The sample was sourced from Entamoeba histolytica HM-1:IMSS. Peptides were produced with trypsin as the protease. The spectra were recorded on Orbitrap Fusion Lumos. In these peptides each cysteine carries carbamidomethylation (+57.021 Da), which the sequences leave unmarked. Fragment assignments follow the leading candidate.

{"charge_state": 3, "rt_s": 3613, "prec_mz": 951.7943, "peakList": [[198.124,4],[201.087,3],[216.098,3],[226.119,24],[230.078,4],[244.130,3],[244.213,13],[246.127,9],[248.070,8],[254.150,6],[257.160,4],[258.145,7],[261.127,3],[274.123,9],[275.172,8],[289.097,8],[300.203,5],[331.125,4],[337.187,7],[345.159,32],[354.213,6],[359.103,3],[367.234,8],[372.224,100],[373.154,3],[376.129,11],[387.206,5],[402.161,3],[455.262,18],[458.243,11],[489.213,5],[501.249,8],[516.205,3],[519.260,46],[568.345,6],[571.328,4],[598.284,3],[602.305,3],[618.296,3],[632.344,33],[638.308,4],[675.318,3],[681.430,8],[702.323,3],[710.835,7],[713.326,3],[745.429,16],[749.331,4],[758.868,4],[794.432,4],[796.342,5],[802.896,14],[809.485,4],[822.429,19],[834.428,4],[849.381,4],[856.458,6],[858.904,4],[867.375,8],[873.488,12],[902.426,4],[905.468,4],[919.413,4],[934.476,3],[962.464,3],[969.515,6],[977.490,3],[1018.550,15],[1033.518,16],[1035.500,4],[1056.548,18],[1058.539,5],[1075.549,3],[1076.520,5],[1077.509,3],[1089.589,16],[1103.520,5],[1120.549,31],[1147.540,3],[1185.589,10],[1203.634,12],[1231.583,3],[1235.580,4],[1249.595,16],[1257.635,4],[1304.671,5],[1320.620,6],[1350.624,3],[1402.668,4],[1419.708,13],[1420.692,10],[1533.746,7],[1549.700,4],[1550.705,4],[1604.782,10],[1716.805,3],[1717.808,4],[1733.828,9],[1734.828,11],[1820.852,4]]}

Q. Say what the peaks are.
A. 198.12 -> internal PQ-CO; 201.09 -> internal AE; 216.10 -> internal NT; 226.12 -> internal PQ; 230.08 -> internal DN; 246.13 -> internal IC-CO; 248.07 -> internal SC; 257.16 -> y2-H2O; 258.15 -> y2-NH3; 261.13 -> internal IM[+15.9949]; 274.12 -> internal IC; 275.17 -> y2; 289.10 -> internal CQ; 331.13 -> internal NTD; 345.16 -> b3; 354.21 -> y3-H2O; 372.22 -> y3; 373.15 -> internal M[+15.9949]PQ; 376.13 -> internal SCQ; 387.21 -> internal ICI; 402.16 -> internal ANTD; 455.26 -> y4-CH4SO; 458.24 -> b4; 489.21 -> internal SCQI; 501.25 -> y4-H2O; 519.26 -> y4; 568.35 -> y5-CH4SO; 571.33 -> b5; 598.28 -> internal PVANTD; 632.34 -> y5; 681.43 -> y6-CH4SO; 745.43 -> y6; 758.87 -> b14-NH3^2; 794.43 -> a7; 802.90 -> b15^2; 809.49 -> y7-CH4SO; 822.43 -> b7; 856.46 -> y7-NH3; 858.90 -> b16-NH3^2; 873.49 -> y7; 902.43 -> b17-NH3^2; 969.52 -> y8-CH4SO; 1018.55 -> b9; 1033.52 -> y8; 1056.55 -> y9-CH4SO; 1089.59 -> b10; 1103.52 -> y9-NH3; 1120.55 -> y9; 1185.59 -> y10-CH4SO; 1203.63 -> b11; 1231.58 -> y10-H2O; 1249.60 -> y10; 1304.67 -> b12; 1320.62 -> y11; 1402.67 -> b13-NH3; 1419.71 -> b13; 1533.75 -> b14; 1549.70 -> y13; 1550.71 -> y13 isotope; 1604.78 -> b15; 1716.81 -> b16-NH3; 1717.81 -> b16-NH3 isotope; 1733.83 -> b16; 1734.83 -> b16 isotope; 1820.85 -> b17

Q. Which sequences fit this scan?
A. AICILNHPVANTDNAESCQIIM[+15.9949]PQK
Probability: 99%